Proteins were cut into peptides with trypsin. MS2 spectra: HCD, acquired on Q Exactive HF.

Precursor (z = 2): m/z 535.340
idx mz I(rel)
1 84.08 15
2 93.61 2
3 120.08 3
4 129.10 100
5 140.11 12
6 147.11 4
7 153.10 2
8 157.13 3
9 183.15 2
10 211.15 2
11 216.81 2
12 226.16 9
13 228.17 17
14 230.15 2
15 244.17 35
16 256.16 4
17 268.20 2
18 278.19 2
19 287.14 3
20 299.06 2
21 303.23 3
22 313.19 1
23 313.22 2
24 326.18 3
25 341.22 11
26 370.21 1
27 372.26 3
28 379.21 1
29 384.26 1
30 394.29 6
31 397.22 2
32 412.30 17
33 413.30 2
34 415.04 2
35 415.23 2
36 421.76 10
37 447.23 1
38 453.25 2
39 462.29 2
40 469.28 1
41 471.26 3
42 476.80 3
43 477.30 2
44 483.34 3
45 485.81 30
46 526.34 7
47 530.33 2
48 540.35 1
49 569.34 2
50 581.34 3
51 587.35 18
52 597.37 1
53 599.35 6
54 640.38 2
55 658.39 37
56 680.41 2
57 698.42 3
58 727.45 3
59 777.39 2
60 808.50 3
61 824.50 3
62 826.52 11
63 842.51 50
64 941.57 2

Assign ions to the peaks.
- imm(K-NH3), 84.08
- y1-H2O, 129.10
- y1, 147.11
- b2-NH3, 211.15
- y2-H2O, 226.16
- b2, 228.17
- internal TK, 230.15
- y2, 244.17
- internal K(+56.03)A, 256.16
- internal AGGT, 287.14
- internal K(+56.03)AG, 313.19
- internal KK(+56.03), 313.22
- internal K(+56.03)AGG, 370.21
- y3, 372.26
- internal KK(+56.03)A, 384.26
- b3-H2O, 394.29
- y8 2+, 421.76
- b9 2+, 462.29
- y9-H2O 2+, 476.80
- y9-NH3 2+, 477.30
- y9 2+, 485.81
- parent-H2O 2+, 526.34
- y5, 530.33
- b5, 540.35
- y6, 587.35
- b6, 597.37
- y7-H2O, 640.38
- y7, 658.39
- b7-H2O, 680.41
- b7, 698.42
- b8-H2O, 808.50
- y8-H2O, 824.50
- b8, 826.52
- y8, 842.51

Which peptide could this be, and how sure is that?
VKK(+56.03)AGGTKPK (prob. 90%)